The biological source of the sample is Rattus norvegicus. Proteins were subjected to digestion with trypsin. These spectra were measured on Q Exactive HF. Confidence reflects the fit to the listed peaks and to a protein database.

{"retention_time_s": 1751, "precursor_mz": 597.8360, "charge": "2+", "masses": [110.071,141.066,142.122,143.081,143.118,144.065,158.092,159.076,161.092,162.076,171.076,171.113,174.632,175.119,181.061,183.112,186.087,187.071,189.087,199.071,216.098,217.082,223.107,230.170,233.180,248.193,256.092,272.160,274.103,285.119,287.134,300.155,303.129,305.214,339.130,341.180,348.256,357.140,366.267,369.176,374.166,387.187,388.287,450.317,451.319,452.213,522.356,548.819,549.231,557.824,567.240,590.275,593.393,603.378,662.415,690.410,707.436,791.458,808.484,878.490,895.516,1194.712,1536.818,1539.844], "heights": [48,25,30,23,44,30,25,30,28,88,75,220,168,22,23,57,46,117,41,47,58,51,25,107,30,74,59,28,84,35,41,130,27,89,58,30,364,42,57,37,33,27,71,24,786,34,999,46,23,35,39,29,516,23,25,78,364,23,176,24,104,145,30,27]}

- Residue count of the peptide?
  Number of residues: 9.

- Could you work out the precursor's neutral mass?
  Mass (neutral) 1193.657 Da, computed as (m/z − 1.00728) × 2.

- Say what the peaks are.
  522.36: y_2
451.32: y_1
593.39: y_3
707.44: y_4
171.11: b_2
808.48: y_5
300.16: b_3
187.07: int(GE)
895.52: y_6
305.21: cleaved tag
274.10: int(GES)
690.41: y_4-17
171.08: int(ST-18)
256.09: int(GES-18)
216.10: int(TN)
217.08: int(ES)
199.07: int(ES-18)
186.09: int(NA)
143.12: a_2
189.09: int(ST)
287.13: int(TNA)
369.18: b_4-18
285.12: int(STN-18)
374.17: int(STNA)
159.08: int(GE-28)
272.16: a_3
161.09: int(ST-28)
387.19: b_4
303.13: int(STN)
158.09: int(NA-28)
878.49: y_6-17
791.46: y_5-17
143.08: int(AA)

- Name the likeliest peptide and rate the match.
  LGESTNAAK[+304.2071] (prob. 99%)

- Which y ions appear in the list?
  y1, y2, y3, y4, y5 and y6.

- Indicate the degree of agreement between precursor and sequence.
  Theoretical m/z 597.8361; mass error -0.2 ppm.

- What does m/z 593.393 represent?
  The signal at m/z 593.393 is annotated y_3: the last 3 residues (AAK), charge 1+.

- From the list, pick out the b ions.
  b2, b3 and b4.